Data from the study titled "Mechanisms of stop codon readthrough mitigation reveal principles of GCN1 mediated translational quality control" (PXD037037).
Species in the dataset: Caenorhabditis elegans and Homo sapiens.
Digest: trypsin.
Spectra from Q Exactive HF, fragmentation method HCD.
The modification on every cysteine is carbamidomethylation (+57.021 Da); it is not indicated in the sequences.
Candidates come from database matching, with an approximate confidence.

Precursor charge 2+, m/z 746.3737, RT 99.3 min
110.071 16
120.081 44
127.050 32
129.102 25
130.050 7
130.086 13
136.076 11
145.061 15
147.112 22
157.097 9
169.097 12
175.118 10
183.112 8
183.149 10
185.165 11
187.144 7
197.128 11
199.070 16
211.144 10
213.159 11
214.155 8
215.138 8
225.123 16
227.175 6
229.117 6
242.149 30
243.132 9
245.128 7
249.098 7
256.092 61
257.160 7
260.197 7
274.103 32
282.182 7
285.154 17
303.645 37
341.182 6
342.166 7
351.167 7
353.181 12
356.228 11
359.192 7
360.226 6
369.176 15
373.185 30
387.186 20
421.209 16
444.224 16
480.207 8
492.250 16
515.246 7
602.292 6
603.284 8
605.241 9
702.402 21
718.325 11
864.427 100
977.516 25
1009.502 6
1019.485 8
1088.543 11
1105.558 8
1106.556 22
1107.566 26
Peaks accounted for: -
Peptide call: none found
Precursor neutral mass: 1490.733 Da